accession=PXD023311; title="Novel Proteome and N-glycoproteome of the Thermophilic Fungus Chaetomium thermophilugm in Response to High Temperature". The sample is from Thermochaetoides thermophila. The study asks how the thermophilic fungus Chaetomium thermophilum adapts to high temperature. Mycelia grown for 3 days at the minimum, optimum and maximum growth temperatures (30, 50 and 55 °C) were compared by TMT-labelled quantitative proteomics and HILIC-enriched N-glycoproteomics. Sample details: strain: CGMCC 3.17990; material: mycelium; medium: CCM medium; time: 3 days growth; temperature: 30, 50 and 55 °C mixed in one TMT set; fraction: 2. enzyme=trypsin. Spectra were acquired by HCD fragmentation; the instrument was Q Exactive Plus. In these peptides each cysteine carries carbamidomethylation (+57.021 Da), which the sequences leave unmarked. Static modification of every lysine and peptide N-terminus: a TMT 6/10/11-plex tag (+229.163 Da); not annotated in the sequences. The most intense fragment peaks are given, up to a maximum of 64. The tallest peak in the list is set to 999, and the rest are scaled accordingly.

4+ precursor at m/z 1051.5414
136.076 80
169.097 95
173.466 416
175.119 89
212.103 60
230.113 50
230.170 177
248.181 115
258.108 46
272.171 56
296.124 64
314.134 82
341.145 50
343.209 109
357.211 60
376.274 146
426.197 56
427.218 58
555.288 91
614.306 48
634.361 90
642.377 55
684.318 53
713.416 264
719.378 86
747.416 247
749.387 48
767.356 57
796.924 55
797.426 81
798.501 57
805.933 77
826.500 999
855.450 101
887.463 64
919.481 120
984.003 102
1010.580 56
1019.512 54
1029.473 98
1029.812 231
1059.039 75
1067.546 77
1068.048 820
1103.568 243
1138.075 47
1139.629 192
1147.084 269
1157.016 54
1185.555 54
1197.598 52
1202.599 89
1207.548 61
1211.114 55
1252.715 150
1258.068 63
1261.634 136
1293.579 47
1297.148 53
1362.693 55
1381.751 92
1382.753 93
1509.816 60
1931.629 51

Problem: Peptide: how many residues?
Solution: It contains 33 residues.

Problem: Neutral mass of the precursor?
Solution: The expression (m/z − 1.00728) × 4 evaluates to 4202.136 Da.

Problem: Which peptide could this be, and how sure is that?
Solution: VGQQALPSEIEQTATQSAPAEQTDGQTTKDEEK
Chance of being right: 99%

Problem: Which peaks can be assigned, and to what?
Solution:
826.500	b6
1068.048	y15^2
1147.084	y17^2
713.416	b5
747.416	y9^2
1103.568	y16^2
1139.629	b9
230.170	intact tag
1252.715	b10
376.274	y1
1261.634	y19^2
919.481	y12^2
984.003	y13^2
855.450	y11^2
169.097	internal-AP
1382.753	b11 isotope
1381.751	b11
634.361	y3
1202.599	y18-NH3^2
314.134	internal-PSE
1059.039	y15-H2O^2
296.124	internal-PSE-H2O
1509.816	b12
212.103	internal-QT-H2O
427.218	internal-LPSE
798.501	a6
426.197	internal-PAEQ
1010.580	b8
642.377	b4
1211.114	y18^2
1019.512	y14^2
684.318	internal-PSEIEQ
1297.148	y20^2
230.113	internal-QT
749.387	y4
1138.075	y17-H2O^2
258.108	internal-EQ